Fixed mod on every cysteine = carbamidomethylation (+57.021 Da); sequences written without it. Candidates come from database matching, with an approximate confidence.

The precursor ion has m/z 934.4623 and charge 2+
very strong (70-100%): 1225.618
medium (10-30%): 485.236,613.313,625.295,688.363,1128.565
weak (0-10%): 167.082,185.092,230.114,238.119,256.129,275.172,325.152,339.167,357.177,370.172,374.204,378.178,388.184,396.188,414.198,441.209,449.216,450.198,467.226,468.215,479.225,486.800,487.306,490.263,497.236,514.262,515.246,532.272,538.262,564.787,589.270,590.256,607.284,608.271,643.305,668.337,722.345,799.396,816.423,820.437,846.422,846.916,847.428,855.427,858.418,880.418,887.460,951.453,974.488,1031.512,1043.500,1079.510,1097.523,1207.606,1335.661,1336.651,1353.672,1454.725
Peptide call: GTPSATQPPGSAQPTGSAGAK
Est. probability: 99%
Mods: none | Chemical formula: C77H126N24O30 | Error: +1.5 ppm | Precursor neutral mass: 1866.910 Da | Order taken from the database: G1-T2, S4-A5, P14-T15, G16-A18, G19-K21
Fragment ions:
m/z 275.172: y3
m/z 490.263: y6
m/z 688.363: y8
m/z 816.423: y9
m/z 887.460: y10
m/z 974.488: y11
m/z 1031.512: y12
m/z 1128.565: y13
m/z 564.787: y13^2
m/z 1225.618: y14
m/z 613.313: y14^2
m/z 1353.672: y15
m/z 1454.725: y16
m/z 855.427: y19^2
m/z 256.129: b3
m/z 414.198: b5
m/z 515.246: b6
m/z 643.305: b7
m/z 799.396: y9-NH3
m/z 1207.606: y14-H2O
m/z 1335.661: y15-H2O
m/z 1336.651: y15-NH3
m/z 668.337: y15-H2O^2
m/z 846.422: y19-H2O^2
m/z 846.916: y19-NH3^2
m/z 238.119: b3-H2O
m/z 325.152: b4-H2O
m/z 396.188: b5-H2O
m/z 497.236: b6-H2O
m/z 625.295: b7-H2O
m/z 722.345: b8-H2O
m/z 167.082: internal PS-H2O
m/z 185.092: internal PS
m/z 230.114: internal TQ
m/z 339.167: internal PPGS
m/z 357.177: internal TPSA
m/z 388.184: internal SATQ
m/z 441.209: internal PGSAQ
m/z 485.236: internal PSATQ
m/z 538.262: internal PPGSAQ

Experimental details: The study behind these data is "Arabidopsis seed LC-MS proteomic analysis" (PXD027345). The specimen is from Arabidopsis thaliana. The proteins had been digested by trypsin. Precursors were fragmented using HCD; instrument: Q Exactive HF.